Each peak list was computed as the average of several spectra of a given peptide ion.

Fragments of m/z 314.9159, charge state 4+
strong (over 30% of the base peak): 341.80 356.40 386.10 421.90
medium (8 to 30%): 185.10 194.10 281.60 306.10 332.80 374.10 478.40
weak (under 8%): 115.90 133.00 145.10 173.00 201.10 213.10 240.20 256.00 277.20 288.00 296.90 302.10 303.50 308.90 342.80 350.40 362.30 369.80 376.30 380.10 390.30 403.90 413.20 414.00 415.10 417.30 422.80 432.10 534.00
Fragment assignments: [(341.80, "y5++"), (421.90, "y6++ +C[+57.0215]"), (281.60, "y6+++"), (478.40, "y7++ +I"), (386.10, "y9+++ +AE"), (173.00, "b2 +TA"), (302.10, "b3 +E"), (415.10, "b4 +I"), (332.80, "y5-H2O++"), (145.10, "a2")]
Likeliest peptide: TAEIC[+57.0215]EHLKR
How sure: 0.99
Cleavages seen: 5 of 9; Protein: Glycerol kinase (glpK, P0A6F3); Position in protein: 109-118; Species: Escherichia coli; Order not shown by the fragments: E6-R10

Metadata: The sample under study is from Escherichia coli. Note that fragmentation was by CID. MS2 resolution: low (0.5 m/z tolerance).